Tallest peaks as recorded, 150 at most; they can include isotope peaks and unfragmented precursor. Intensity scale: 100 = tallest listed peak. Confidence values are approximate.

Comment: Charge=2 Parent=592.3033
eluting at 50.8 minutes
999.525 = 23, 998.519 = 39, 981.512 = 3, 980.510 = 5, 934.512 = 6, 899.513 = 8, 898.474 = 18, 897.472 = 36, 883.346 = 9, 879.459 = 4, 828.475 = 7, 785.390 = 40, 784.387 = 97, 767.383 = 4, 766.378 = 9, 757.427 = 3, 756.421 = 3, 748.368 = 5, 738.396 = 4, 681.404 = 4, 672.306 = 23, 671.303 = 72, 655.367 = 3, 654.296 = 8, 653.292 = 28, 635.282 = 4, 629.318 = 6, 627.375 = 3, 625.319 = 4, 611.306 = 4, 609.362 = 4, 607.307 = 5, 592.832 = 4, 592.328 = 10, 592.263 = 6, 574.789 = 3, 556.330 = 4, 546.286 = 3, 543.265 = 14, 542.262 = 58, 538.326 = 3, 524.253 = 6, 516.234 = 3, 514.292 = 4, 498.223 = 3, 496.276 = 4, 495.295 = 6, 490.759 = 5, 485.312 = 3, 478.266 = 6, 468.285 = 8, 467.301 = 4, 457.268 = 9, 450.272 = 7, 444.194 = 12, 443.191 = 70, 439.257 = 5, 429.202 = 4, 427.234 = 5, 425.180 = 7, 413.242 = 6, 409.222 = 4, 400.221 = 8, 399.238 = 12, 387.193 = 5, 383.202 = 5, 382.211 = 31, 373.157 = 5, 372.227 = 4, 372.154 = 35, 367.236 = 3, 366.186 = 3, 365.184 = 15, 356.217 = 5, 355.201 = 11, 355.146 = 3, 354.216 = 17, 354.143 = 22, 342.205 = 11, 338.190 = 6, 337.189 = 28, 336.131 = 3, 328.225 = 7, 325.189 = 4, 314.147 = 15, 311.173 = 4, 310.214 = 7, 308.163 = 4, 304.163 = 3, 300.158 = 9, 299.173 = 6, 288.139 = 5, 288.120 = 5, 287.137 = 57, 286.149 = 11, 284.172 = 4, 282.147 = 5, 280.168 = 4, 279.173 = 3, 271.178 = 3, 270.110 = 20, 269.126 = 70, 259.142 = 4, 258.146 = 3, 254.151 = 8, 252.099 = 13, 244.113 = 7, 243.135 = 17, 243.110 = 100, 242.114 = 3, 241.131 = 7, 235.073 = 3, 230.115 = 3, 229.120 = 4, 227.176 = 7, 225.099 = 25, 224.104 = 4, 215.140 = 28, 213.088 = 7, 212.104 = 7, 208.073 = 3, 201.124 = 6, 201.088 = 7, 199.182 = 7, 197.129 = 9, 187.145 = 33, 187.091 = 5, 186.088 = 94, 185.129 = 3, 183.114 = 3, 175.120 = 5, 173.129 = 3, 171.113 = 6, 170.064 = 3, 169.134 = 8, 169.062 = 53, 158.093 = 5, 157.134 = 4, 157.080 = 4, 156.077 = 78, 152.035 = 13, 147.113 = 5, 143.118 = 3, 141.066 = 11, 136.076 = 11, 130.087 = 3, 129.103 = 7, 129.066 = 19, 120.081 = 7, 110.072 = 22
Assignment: GQTLLEVAESH, 0.99
Elemental formula: C50H82N14O19; Matched intensity: 75%; Bond coverage: 9 of 10; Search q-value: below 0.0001; From protein: Leucine-rich alpha-2-glycoprotein (LRG1, A0A6J2C9H9); Position in protein: 344-354; Protein's organism: Zalophus californianus; Precursor neutral mass: 1182.592 Da
Peaks accounted for: 156.077 y1 | 243.110 y2 | 372.154 y3 | 443.191 y4 | 542.262 y5 | 671.303 y6 | 784.387 y7 | 897.472 y8 | 998.519 y9 | 186.088 b2 | 287.137 b3 | 400.221 b4 | 225.099 y2-18 | 354.143 y3-18 | 425.180 y4-18 | 524.253 y5-18 | 653.292 y6-18 | 766.378 y7-18 | 879.459 y8-18 | 980.510 y9-18 | 490.759 y9-18^2 | 169.062 b2-17 | 269.126 b3-18 | 270.110 b3-17 | 382.211 b4-18 | 495.295 b5-18 | 496.276 b5-17 | 625.319 b6-17 | 158.093 a2 | 259.142 a3 | 372.227 a4 | 143.118 internal VA-28 | 171.113 internal VA | 187.145 internal TL-28 | 197.129 internal TL-18 | 199.182 internal LL-28 | 201.088 internal AE | 201.124 internal EV-28 | 212.104 internal QT-18 | 215.140 internal TL | 227.176 internal LL | 229.120 internal EV | 230.115 internal QT | 243.135 internal LE | 282.147 internal EVA-18 | 288.120 internal AES | 300.158 internal EVA | 310.214 internal TLL-18 | 328.225 internal TLL | 342.205 internal LEV | 356.217 internal LLE | 413.242 internal LEVA | 429.202 internal EVAE | 457.268 internal TLLE | 110.072 imm(H) | 157.080 y1 isotope | 170.064 b2-17 isotope | 187.091 b2 isotope | 244.113 y2 isotope | 288.139 b3 isotope | 355.146 y3-18 isotope | 373.157 y3 isotope | 444.194 y4 isotope | 543.265 y5 isotope | 654.296 y6-18 isotope | 672.306 y6 isotope | 767.383 y7-18 isotope | 785.390 y7 isotope | 898.474 y8 isotope | 981.512 y9-18 isotope | 999.525 y9 isotope

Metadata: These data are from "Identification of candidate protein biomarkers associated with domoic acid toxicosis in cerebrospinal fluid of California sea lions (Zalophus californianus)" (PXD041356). The specimen is from Zalophus californianus. The sample: material: cerebrospinal fluid; setting: stranded animals in rehabilitation, collected post-mortem. The proteins underwent trypsin digestion. Instrument = Orbitrap Fusion Lumos.